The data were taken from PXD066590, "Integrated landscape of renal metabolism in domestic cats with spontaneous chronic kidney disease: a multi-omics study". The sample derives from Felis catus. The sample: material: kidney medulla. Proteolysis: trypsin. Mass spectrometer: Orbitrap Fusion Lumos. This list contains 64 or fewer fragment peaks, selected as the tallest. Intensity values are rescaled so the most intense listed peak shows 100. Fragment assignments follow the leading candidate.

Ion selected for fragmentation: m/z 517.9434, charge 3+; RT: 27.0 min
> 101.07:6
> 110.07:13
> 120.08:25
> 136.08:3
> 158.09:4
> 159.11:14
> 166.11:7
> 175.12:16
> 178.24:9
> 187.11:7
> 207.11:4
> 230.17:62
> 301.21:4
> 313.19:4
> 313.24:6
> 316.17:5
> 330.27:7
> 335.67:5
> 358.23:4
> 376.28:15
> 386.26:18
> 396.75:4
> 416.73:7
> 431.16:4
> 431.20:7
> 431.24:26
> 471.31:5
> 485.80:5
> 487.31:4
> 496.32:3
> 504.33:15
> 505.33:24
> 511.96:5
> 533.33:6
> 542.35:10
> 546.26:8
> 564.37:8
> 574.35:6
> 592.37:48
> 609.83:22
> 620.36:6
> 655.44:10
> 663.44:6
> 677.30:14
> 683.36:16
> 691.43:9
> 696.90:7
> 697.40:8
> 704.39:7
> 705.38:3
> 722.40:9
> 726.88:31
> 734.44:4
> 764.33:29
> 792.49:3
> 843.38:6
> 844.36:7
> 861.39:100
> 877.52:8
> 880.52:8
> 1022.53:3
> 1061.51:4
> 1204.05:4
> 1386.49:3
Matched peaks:
175.12	y1
431.24	y3
546.26	y4
677.30	y5
764.33	y6
861.39	y7
431.20	y7++
609.83	y8++
683.36	y9++
726.88	y10++
187.11	b2
691.43	b4
158.09	y1-NH3
843.38	y7-H2O
844.36	y7-NH3
316.17	b3-H2O
159.11	a2
663.44	a4
505.33	internal-FK(tmt)
542.35	internal-K(tmt)PS
574.35	internal-SFK(tmt)-H2O
592.37	internal-SFK(tmt)
101.07	imm Q
120.08	imm F
230.17	tag ion
Rank 1: VSFK(tmt)PSMDQQR (99%)
Molecular formula: C64[13C]4H111N18[15N]O20S; Calculated mass: 1550.8078 Da; Error: +0.4 ppm; Protein: Inter-alpha-trypsin inhibitor heavy chain H3 (ITIH3, A0ABI8ADJ3); Protein positions: 217-227; Organism: Felis catus; Observed mass: 1550.808 Da